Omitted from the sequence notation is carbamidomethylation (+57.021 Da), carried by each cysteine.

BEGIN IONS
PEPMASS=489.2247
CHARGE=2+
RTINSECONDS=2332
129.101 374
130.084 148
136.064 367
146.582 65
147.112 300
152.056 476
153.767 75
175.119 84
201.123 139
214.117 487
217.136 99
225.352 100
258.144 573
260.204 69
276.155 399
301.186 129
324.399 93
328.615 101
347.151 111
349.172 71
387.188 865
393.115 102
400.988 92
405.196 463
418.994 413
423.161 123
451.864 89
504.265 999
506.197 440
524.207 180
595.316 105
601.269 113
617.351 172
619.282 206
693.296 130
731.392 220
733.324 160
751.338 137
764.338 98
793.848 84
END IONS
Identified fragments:
  387.188 b3
  258.144 b2
  405.196 y3
  276.155 y2
  129.101 y1-H2O
  147.112 y1
  130.084 y1-NH3
Proposed peptides: {"KEEGEEEK": "high, 90%"}
Theoretical neutral mass: 976.4349 Da; Precursor error: -0.1 ppm; Backbone bonds with an ion: 5 of 7; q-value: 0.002; Protein: Cilia- and flagella-associated protein 65 (CFAP65, Q6ZU64); Taxon: Homo sapiens; Observed mass: 976.435 Da

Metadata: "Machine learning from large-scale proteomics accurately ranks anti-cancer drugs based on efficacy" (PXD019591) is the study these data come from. Biological source: Homo sapiens. Conditions of this sample: material: cancer cell line. The proteins were cleaved with trypsin. Instrument = Q Exactive Plus.